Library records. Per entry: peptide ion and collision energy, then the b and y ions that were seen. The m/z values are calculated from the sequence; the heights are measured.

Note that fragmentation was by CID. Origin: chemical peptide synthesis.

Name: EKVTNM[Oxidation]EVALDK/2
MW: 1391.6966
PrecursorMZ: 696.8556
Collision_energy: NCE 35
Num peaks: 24
258.1448 10 b(2)
262.1397 25 y(2)
357.2133 35 b(3)
375.2238 20 y(3)
446.2609 40 y(4)
458.2609 5 b(4)
468.2288 10 y(8)^2
509.7473 15 b(9)^2
545.3293 25 y(5)
566.2894 10 b(10)^2
568.2868 15 y(10)^2
623.8029 5 b(11)^2
632.3343 35 y(11)^2
674.3719 30 y(6)
719.3392 15 b(6)
821.4073 20 y(7)
848.3818 25 b(7)
935.4503 35 y(8)
947.4503 15 b(8)
1018.4874 15 b(9)
1036.4979 100 y(9)
1131.5714 15 b(10)
1135.5664 75 y(10)
1246.5984 35 b(11)

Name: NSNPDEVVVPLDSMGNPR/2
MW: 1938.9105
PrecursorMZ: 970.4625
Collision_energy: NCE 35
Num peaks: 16
657.2474 2 b(6)
661.3086 4 y(6)
756.3159 5 b(7)
776.3356 2 y(7)
812.9036 9 y(15)^2
855.3843 11 b(8)
869.9250 4 y(16)^2
954.4527 28 b(9)
986.4724 100 y(9)
1085.5408 26 y(10)
1164.5895 1 b(11)
1184.6093 14 y(11)
1279.6165 1 b(12)
1283.6776 5 y(12)
1624.7999 4 y(15)
1668.7534 3 b(16)

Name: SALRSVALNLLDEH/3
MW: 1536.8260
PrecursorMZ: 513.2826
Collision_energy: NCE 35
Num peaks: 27
156.0768 8 y(1)
159.0764 5 b(2)
200.5768 8 y(3)^2
258.1505 3 b(5)^2
285.1194 22 y(2)
307.6847 5 b(6)^2
313.6609 8 y(5)^2
343.2032 14 b(7)^2
370.6823 22 y(6)^2
400.1463 100 y(3)
427.2243 22 y(7)^2
428.2616 8 b(4)
456.7667 65 b(9)^2
462.7429 5 y(8)^2
555.7931 5 y(10)^2
569.8508 51 b(11)^2
614.3621 11 b(6)
626.3144 32 y(5)
627.3643 16 b(12)^2
685.3992 27 b(7)
690.3857 19 y(12)^2
691.8856 3 b(13)^2
740.3574 38 y(6)
798.4832 19 b(8)
853.4414 3 y(7)
912.5261 24 b(9)
924.4785 8 y(8)

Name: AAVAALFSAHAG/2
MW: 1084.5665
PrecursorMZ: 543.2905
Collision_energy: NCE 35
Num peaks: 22
242.1499 16 b(3)
284.1353 22 y(3)
313.1870 18 b(4)
351.6821 2 y(7)^2
355.1725 29 y(4)
384.2242 32 b(5)
387.2007 2 y(8)^2
422.7192 2 y(9)^2
442.2045 76 y(5)
470.2560 43 b(10)^2
472.2534 5 y(10)^2
497.3082 78 b(6)
505.7745 100 b(11)^2
507.7720 8 y(11)^2
589.2729 98 y(6)
644.3766 52 b(7)
702.3569 73 y(7)
731.4086 14 b(8)
773.3940 44 y(8)
802.4457 11 b(9)
844.4312 24 y(9)
939.5047 14 b(10)

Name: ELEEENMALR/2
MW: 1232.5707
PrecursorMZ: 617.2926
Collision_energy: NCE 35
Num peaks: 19
175.1190 7 y(1)
243.1339 4 b(2)
288.2030 100 y(2)
359.2401 32 y(3)
372.1765 2 b(3)
431.7080 2 y(7)^2
490.2806 12 y(4)
496.2293 11 y(8)^2
501.2191 3 b(4)
552.7713 4 y(9)^2
604.3235 27 y(5)
630.2617 2 b(5)
733.3661 27 y(6)
744.3046 3 b(6)
862.4088 22 y(7)
875.3452 4 b(7)
946.3823 3 b(8)
991.4513 15 y(8)
1059.4663 3 b(9)

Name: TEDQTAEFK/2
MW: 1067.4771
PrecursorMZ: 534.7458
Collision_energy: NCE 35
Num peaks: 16
231.0975 22 b(2)
294.1812 14 y(2)
346.1245 6 b(3)
419.7007 2 y(7)^2
423.2238 7 y(3)
474.1831 6 b(4)
484.2220 3 y(8)^2
494.2609 11 y(4)
575.2308 3 b(5)
595.3086 14 y(5)
646.2679 4 b(6)
723.3672 11 y(6)
775.3104 6 b(7)
838.3941 100 y(7)
922.3788 5 b(8)
967.4367 2 y(8)

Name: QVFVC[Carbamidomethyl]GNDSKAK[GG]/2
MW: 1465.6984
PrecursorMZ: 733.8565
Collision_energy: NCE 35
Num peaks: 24
228.1343 5 b(2)
261.1557 23 y(1)
332.1928 20 y(2)
375.2027 23 b(3)
460.2878 8 y(3)
474.2711 16 b(4)
497.2245 15 y(8)^2
547.3198 58 y(4)
603.7822 4 b(11)^2
620.2930 51 y(10)^2
634.3018 21 b(5)
662.3468 25 y(5)
669.8271 8 y(11)^2
691.3232 5 b(6)
776.3897 9 y(6)
805.3661 4 b(7)
833.4112 59 y(7)
920.3931 17 b(8)
993.4418 100 y(8)
1007.4251 4 b(9)
1092.5103 28 y(9)
1135.5200 9 b(10)
1206.5571 11 b(11)
1239.5786 24 y(10)

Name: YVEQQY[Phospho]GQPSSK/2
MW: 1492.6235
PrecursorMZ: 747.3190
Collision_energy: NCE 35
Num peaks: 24
234.1448 3 y(2)
263.1390 6 b(2)
321.1768 3 y(3)
392.1816 7 b(3)
418.2296 100 y(4)
423.6733 1 y(7)^2
487.7026 4 y(8)^2
520.2402 6 b(4)
546.2882 4 y(5)
551.7319 5 y(9)^2
603.3097 24 y(6)
616.2532 27 y(10)^2
648.2988 9 b(5)
665.7874 7 y(11)^2
846.3394 27 y(7)
891.3284 12 b(6)
948.3499 6 b(7)
974.3979 9 y(8)
1076.4084 73 b(8)
1102.4564 3 y(9)
1173.4612 2 b(9)
1231.4990 8 y(10)
1260.4933 4 b(10)
1347.5253 5 b(11)

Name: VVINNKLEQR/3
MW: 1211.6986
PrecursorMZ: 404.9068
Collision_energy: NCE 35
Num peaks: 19
175.1190 2 y(1)
199.1441 18 b(2)
273.1557 1 y(4)^2
303.1775 8 y(2)
312.2282 2 b(3)
334.7081 2 b(6)^2
391.2502 7 b(7)^2
394.2247 5 y(6)^2
426.2711 1 b(4)
432.2201 16 y(3)
451.2462 10 y(7)^2
455.7715 2 b(8)^2
507.7882 100 y(8)^2
519.8007 1 b(9)^2
540.3140 2 b(5)
545.3042 4 y(4)
557.3224 10 y(9)^2
668.4090 1 b(6)
787.4421 1 y(6)

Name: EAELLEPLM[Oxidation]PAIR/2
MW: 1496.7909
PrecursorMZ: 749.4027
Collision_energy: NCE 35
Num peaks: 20
330.1296 5 b(3)
407.2362 2 y(7)^2
443.2137 6 b(4)
456.2929 28 y(4)
471.7575 1 y(8)^2
528.2995 6 y(9)^2
556.2977 19 b(5)
584.8416 3 y(10)^2
603.3283 5 y(5)
649.3629 4 y(11)^2
685.3403 49 b(6)
716.4124 3 y(6)
782.3931 1 b(7)
813.4651 100 y(7)
895.4771 3 b(8)
942.5077 57 y(8)
1042.5126 15 b(9)
1055.5918 16 y(9)
1168.6759 4 y(10)
1323.6865 4 b(12)

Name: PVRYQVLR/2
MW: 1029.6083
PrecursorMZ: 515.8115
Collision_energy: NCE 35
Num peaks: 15
175.1190 44 y(1)
197.1284 8 b(2)
288.2030 7 y(2)
322.6794 7 b(5)^2
353.2296 21 b(3)
372.2136 14 b(6)^2
387.2714 8 y(3)
417.7509 26 y(6)^2
428.7556 4 b(7)^2
467.2851 12 y(7)^2
644.3515 19 b(5)
678.3933 67 y(5)
743.4199 42 b(6)
834.4944 3 y(6)
856.5040 100 b(7)

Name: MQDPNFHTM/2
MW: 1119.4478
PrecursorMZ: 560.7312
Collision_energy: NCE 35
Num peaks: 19
251.1060 4 y(2)
260.1064 36 b(2)
325.1418 2 y(5)^2
373.6682 2 y(6)^2
375.1333 41 b(3)
388.1649 7 y(3)
431.1816 1 y(7)^2
472.1860 3 b(4)
486.2056 27 b(8)^2
495.2109 15 y(8)^2
535.2333 2 y(4)
586.2289 1 b(5)
649.2762 3 y(5)
733.2974 6 b(6)
746.3290 67 y(6)
861.3560 100 y(7)
870.3563 6 b(7)
971.4040 4 b(8)
989.4146 5 y(8)